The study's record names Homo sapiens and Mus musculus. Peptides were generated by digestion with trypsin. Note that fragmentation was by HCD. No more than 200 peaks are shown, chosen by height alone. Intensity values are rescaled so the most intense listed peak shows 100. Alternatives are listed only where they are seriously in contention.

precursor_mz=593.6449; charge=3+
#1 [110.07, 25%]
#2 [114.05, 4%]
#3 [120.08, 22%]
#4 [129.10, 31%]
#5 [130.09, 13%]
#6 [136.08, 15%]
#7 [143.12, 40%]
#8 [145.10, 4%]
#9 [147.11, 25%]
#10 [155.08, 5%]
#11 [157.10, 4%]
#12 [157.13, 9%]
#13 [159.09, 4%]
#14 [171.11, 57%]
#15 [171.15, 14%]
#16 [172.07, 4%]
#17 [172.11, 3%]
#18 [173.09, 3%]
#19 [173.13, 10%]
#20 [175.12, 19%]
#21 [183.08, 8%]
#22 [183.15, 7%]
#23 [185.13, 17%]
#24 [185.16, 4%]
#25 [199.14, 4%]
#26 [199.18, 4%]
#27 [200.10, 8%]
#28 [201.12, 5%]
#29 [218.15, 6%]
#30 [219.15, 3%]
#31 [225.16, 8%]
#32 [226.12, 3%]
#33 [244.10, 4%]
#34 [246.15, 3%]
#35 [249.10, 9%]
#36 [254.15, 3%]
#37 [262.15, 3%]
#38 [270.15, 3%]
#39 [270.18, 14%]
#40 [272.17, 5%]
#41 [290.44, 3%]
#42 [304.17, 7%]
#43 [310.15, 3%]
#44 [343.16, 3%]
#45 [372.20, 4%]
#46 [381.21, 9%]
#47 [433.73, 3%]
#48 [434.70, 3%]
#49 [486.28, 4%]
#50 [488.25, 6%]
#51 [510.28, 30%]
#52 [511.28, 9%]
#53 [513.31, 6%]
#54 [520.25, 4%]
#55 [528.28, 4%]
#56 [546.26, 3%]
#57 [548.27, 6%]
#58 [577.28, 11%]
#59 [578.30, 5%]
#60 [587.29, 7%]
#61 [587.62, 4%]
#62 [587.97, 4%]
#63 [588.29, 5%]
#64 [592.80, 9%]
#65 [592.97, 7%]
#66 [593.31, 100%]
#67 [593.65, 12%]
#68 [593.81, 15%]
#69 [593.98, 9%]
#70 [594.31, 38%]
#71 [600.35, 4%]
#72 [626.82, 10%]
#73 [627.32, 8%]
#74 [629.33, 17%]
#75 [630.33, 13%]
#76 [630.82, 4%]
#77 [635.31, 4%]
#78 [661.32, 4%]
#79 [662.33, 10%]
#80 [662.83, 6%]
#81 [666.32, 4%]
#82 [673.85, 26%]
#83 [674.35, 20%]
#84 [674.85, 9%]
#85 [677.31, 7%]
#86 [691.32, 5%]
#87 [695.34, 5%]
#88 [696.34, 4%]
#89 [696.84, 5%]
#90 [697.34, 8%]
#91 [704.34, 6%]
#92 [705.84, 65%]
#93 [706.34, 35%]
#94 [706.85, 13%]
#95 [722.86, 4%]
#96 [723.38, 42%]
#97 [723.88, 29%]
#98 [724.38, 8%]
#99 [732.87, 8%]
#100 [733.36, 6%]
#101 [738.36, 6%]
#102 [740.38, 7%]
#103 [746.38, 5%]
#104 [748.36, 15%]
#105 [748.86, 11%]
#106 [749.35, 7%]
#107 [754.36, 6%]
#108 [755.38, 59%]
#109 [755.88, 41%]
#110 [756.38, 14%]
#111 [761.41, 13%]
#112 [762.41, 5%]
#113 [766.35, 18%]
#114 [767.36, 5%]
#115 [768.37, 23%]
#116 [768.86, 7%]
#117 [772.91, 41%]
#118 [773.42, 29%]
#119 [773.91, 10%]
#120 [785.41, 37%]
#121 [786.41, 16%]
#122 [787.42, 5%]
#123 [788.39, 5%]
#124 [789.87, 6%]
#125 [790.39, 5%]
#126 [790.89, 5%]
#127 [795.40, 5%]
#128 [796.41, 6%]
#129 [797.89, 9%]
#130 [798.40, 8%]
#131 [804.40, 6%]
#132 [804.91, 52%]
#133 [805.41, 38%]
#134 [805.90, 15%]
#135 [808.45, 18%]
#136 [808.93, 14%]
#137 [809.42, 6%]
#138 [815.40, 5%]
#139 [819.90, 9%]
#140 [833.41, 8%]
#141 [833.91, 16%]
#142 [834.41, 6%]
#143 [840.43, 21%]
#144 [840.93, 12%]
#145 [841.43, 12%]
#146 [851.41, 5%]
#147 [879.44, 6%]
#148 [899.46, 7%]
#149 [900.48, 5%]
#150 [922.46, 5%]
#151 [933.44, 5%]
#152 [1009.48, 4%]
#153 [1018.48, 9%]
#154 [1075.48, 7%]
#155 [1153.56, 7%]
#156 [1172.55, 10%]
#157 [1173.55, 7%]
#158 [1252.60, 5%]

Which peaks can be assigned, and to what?
120.08 (imm F); 143.12 (a2+); 171.11 (b2+); 172.11 (b2+ isotope); 175.12 (y1+); 270.18 (b3+); 513.31 (y4+); 520.25 (SRFE internal); 587.97 (p-NH3+++); 593.65 (p+++); 593.98 (p+++ isotope); 600.35 (y5+); 630.33 (y11-CH4SO++); 662.33 (y11++); 662.83 (y11++ isotope); 673.85 (y12-CH4SO++); 674.35 (y12-CH4SO++ isotope); 674.85 (y12-CH4SO++ 2nd isotope); 696.84 (y12-H2O++); 697.34 (y12-H2O++ isotope); 705.84 (y12++); 706.34 (y12++ isotope); 706.85 (y12++ 2nd isotope); 723.38 (y13-CH4SO++); 723.88 (y13-CH4SO++ isotope); 724.38 (y13-CH4SO++ 2nd isotope); 746.38 (y13-H2O++); 755.38 (y13++); 755.88 (y13++ isotope); 756.38 (y13++ 2nd isotope); 772.91 (y14-CH4SO++); 773.42 (y14-CH4SO++ isotope); 773.91 (y14-CH4SO++ 2nd isotope); 796.41 (y14-NH3++); 804.40 (y7+); 804.91 (y14++); 805.41 (y14++ isotope); 840.43 (y15++); 840.93 (y15++ isotope); 841.43 (y15++ 2nd isotope); 933.44 (y8+)

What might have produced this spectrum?
VAVVSSRFEGM[Oxidation]SPLQR (99%)